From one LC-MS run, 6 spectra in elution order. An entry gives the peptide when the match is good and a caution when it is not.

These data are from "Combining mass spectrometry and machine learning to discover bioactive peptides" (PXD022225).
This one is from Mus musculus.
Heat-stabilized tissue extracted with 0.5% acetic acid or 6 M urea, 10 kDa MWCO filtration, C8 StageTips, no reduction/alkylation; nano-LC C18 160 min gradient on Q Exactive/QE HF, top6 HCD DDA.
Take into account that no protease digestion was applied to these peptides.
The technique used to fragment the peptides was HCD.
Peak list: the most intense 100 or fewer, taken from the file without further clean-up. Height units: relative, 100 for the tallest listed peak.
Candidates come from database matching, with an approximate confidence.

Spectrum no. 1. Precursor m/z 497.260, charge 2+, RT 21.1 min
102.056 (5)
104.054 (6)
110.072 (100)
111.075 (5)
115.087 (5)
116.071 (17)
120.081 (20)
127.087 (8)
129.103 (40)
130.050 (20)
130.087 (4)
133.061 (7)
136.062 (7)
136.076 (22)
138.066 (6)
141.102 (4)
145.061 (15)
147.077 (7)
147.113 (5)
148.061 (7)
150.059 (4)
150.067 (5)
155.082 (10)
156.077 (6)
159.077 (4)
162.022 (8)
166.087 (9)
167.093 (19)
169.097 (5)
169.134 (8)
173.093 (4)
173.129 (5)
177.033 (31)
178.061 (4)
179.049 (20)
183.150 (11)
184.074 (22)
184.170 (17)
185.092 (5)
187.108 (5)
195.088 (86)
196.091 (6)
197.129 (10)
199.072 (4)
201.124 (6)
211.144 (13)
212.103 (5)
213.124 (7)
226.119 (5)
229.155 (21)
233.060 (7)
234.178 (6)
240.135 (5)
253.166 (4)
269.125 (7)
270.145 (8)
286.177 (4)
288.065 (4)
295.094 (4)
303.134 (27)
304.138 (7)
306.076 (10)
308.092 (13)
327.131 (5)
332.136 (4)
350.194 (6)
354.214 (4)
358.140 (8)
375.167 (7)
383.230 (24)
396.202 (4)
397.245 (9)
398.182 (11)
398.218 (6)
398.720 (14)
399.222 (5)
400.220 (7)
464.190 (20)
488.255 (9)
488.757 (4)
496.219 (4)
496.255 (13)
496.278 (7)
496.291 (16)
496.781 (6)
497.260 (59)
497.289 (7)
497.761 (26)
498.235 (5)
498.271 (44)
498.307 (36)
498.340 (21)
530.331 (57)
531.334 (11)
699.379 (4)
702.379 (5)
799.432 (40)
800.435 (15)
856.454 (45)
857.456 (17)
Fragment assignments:
148.06	y1 +E
530.33	y4 +IRL
702.38	y6 +GD
799.43	y7 +P
400.22	y7(2+)
856.45	y8 +G
195.09	b2 +HG
464.19	b5 +PGD
130.05	y1-18
167.09	a2
488.26	parent-18(2+)
497.26	parent(2+)
212.10	GPG internal
327.13	GPGD internal
498.31	DIRL internal
102.06	imm(E)
110.07	imm(H)
111.08	imm(H) iso1
196.09	b2 iso1
488.76	parent-18(2+) iso1
497.76	parent(2+) iso1
531.33	y4 iso1
800.44	y7 iso1
857.46	y8 iso1
Call: HGPGDIRLE, 0.90

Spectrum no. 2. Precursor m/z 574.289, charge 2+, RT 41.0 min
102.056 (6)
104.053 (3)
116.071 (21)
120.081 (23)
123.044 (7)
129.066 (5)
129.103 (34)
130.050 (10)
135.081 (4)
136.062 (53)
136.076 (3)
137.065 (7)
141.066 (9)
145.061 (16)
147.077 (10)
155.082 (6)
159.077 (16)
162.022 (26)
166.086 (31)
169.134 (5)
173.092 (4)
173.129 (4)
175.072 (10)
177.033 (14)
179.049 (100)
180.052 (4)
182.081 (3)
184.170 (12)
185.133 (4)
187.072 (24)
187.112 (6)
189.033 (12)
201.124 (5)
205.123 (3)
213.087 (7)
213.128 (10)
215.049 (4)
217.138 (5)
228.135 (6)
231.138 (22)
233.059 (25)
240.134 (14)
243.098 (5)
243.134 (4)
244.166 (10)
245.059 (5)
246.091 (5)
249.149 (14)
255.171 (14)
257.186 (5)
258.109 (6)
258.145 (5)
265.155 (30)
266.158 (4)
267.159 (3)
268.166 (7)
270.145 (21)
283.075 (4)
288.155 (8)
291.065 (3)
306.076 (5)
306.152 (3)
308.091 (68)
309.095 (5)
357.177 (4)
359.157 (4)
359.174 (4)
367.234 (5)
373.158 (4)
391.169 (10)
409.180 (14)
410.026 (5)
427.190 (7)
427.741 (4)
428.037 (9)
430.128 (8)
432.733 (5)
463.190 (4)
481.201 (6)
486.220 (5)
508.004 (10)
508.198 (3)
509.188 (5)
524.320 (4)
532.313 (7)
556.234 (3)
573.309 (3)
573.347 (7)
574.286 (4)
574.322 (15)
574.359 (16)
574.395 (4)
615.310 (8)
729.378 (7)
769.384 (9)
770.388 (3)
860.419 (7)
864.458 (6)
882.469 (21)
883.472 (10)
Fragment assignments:
116.07	y1 +P
244.17	y2 +K
729.38	y6
860.42	y7 +M
175.07	b2 +SS
288.16	b3 +L
270.15	b3-18
147.08	a2
574.29	parent(2+)
102.06	imm(E)
104.05	imm(M)
Call: SSLMNLEEKP, 0.65

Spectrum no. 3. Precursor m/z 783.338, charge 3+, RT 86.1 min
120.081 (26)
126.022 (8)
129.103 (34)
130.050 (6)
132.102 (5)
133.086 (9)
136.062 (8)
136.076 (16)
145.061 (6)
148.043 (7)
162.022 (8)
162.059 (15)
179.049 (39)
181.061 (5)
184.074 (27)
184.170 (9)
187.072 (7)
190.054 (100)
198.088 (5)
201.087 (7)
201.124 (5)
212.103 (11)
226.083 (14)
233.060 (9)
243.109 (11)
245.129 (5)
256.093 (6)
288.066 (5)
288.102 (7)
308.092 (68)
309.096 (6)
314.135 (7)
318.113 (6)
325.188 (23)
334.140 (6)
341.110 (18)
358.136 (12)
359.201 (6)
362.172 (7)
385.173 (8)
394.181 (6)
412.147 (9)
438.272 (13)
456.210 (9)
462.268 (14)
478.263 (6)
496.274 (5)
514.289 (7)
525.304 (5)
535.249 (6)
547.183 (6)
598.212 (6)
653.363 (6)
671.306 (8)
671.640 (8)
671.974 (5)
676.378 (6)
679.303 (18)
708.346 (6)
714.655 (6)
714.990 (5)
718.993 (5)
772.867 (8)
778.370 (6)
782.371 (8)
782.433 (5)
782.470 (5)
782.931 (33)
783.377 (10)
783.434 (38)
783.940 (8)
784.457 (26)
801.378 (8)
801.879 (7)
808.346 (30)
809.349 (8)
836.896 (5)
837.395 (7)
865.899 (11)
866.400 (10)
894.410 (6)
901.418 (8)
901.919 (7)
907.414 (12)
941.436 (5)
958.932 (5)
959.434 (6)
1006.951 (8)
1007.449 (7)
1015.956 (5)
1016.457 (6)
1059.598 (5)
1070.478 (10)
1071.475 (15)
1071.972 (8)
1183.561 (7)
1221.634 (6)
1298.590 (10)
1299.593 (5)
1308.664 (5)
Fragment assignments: no assignments
Call: none found

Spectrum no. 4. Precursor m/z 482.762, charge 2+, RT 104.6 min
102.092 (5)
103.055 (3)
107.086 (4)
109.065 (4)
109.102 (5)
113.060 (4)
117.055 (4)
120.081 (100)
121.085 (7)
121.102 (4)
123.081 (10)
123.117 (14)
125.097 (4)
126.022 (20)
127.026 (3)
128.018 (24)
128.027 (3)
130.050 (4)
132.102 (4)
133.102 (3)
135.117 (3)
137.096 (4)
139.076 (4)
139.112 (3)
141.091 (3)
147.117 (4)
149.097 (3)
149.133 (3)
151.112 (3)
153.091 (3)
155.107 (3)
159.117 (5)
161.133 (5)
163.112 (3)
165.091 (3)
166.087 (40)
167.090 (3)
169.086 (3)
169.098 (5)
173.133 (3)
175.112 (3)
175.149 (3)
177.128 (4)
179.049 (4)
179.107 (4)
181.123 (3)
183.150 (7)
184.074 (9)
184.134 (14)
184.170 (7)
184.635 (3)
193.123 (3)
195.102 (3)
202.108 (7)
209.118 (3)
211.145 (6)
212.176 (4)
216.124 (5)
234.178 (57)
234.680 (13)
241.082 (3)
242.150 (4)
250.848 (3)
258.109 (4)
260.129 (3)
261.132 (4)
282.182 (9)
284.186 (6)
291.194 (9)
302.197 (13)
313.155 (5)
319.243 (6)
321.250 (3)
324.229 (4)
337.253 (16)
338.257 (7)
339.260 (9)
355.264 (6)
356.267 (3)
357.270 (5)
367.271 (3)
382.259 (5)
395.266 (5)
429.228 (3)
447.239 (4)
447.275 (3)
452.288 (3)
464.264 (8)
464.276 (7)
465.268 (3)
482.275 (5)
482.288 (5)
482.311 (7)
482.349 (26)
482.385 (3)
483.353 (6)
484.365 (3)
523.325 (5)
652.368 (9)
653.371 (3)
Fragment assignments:
166.09	y1 +F
313.16	y2 +F
169.10	b2 +AP
282.18	b3 +I
395.27	b4 +I
523.33	b5 +Q
652.37	b6 +E
367.27	a4
324.23	PII internal
452.29	PIIQ internal
120.08	imm(F)
121.09	imm(F) iso1
167.09	y1 iso1
653.37	b6 iso1
Call: APIIQEFF, 0.90

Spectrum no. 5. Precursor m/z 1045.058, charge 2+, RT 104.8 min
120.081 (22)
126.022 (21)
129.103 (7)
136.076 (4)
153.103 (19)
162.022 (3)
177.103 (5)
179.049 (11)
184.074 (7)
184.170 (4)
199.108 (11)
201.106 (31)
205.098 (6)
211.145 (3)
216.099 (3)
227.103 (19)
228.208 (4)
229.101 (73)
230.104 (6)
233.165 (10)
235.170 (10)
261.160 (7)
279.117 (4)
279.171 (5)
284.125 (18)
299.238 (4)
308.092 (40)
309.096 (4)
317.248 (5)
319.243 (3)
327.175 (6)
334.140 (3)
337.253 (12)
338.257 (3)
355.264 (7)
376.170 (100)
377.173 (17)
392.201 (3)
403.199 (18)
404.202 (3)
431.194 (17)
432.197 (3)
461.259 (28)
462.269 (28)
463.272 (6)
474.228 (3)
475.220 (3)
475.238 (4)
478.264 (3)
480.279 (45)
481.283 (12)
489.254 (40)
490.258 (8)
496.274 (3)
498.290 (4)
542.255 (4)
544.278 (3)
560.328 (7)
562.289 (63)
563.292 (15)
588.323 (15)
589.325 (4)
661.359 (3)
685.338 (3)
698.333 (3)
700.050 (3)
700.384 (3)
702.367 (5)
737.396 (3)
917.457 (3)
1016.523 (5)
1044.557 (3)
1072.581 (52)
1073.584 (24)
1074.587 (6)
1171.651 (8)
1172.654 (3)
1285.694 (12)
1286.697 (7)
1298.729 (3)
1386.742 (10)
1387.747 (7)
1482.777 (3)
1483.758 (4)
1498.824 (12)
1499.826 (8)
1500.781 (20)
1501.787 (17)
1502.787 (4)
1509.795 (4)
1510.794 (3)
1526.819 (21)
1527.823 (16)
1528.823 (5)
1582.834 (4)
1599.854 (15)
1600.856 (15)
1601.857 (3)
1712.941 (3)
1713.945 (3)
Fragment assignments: no assignments
Call: no reliable match

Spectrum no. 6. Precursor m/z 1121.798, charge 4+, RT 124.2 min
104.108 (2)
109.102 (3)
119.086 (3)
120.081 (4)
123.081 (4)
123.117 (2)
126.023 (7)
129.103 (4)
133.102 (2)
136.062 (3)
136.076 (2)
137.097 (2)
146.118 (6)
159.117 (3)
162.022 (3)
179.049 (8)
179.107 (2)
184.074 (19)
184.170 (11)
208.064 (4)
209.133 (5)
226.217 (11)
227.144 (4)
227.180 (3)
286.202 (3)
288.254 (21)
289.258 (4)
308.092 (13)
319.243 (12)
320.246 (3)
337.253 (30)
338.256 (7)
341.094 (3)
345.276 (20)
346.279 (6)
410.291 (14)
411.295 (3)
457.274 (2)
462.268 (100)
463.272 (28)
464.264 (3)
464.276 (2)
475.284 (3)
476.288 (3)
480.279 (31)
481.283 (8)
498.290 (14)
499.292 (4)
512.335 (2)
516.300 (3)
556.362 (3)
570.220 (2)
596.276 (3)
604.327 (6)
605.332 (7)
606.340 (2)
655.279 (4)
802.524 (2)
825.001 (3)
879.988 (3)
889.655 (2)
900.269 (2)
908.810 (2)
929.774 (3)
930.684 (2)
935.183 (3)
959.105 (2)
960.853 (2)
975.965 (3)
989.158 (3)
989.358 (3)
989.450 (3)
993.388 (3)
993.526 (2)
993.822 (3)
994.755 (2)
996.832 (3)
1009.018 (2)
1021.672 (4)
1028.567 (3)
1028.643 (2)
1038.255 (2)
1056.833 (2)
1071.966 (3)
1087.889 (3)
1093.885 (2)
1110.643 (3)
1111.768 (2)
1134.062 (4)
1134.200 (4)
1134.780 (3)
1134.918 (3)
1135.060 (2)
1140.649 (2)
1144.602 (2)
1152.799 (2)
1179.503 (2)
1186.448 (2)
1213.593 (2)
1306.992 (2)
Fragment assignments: no assignments
Call: unidentified